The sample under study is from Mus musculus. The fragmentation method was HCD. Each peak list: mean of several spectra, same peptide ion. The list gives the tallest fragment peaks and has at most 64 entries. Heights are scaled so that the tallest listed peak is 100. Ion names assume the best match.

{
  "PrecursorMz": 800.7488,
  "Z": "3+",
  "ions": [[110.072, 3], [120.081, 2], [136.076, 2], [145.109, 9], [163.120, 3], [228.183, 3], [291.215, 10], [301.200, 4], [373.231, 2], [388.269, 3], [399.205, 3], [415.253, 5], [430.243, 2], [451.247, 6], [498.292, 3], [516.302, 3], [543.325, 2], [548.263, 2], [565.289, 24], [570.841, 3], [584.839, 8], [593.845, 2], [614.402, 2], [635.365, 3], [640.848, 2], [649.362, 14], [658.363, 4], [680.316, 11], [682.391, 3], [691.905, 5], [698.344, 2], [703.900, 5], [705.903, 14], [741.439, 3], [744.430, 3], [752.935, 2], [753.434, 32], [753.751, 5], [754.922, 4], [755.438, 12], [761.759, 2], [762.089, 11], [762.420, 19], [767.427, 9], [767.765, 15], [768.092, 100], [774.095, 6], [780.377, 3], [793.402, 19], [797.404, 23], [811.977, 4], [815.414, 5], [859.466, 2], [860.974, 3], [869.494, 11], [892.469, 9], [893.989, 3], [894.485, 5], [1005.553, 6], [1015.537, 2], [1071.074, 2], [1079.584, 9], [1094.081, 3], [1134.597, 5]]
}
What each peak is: 291.22: y1 +K(itraq4); 451.25: y2 +C(cam); 565.29: y3 +N; 680.32: y4 +D; 793.40: y5 +L; 892.47: y6 +V; 1005.55: y7 +L; 1134.60: y8 +E; 703.90: y9(2+) +K(itraq4); 753.43: y10(2+) +V; 415.25: b2 +(itraq4)-NR; 516.30: b3 +T; 698.34: b9(2+); 860.97: b12(2+) +LVL; 548.26: y3-17; 744.43: y10-18(2+); 893.99: y13-98(2+); 498.29: b3-18; 797.40: b6-98; 399.21: b6-98(2+); 584.84: b8-98(2+); 649.36: b9-98(2+); 705.90: b10-98(2+); 755.44: b11-98(2+); 811.98: b12-98(2+); 869.49: b13-98(2+); 768.09: prec-98(3+); 614.40: internal VK(itraq4)EL; 145.11: tag ion; 894.49: y13-98(2+) 13C
What it could be:
#1 (itraq4)-NRTPS(ph)DVK(itraq4)ELVLDNC(cam)K(itraq4) | 0.80
#2 (itraq4)-NRT(ph)PSDVK(itraq4)ELVLDNC(cam)K(itraq4) | 0.15
Protein: Acidic leucine-rich nuclear phosphoprotein 32 family member A (Anp32a, O35381); Organism: Mus musculus